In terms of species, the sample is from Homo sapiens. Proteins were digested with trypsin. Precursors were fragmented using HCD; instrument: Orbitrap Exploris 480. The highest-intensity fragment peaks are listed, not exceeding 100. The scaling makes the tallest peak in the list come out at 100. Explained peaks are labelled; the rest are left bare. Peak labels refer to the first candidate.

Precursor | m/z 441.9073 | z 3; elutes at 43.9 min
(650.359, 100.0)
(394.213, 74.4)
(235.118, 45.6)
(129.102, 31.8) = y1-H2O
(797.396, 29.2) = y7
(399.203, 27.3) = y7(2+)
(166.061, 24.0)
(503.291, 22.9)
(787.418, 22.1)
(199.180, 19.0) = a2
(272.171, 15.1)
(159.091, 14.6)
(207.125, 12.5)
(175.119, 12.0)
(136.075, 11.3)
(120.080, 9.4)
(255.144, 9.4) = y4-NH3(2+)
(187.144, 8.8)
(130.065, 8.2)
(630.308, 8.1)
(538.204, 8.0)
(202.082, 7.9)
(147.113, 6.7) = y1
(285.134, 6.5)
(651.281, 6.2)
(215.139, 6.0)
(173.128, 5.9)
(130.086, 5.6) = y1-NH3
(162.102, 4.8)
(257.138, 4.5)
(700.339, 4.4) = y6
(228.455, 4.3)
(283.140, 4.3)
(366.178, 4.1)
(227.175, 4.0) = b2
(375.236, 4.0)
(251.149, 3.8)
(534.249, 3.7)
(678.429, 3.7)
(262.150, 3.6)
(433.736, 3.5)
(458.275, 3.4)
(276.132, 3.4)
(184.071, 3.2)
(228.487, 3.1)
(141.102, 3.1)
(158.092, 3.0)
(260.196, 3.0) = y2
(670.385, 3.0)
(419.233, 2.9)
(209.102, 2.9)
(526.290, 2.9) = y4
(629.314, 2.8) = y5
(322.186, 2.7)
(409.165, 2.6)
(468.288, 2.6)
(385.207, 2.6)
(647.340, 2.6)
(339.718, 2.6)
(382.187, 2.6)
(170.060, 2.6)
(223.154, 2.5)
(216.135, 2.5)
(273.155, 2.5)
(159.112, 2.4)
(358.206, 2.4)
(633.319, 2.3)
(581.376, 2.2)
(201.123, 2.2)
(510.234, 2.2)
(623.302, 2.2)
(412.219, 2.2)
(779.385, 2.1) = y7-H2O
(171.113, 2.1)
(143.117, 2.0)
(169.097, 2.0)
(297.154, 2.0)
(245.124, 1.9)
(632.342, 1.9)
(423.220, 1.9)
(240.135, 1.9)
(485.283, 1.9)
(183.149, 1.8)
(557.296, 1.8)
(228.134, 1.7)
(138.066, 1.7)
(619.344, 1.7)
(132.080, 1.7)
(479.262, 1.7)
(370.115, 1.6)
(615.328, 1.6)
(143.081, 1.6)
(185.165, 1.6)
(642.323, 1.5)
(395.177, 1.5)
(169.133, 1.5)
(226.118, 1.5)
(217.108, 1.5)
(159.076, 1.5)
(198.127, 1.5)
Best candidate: LLGGSVPACHELK
Est. probability: 99%
Not ruled out: n/a
Modified residues: none
Chemical formula: C58H98N16O17S
Monoisotopic mass: 1322.7017 Da
Share of listed intensity explained: 20%
Bond coverage: 7 of 12
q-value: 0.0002
Taxon: Homo sapiens
Measured neutral mass: 1322.700 Da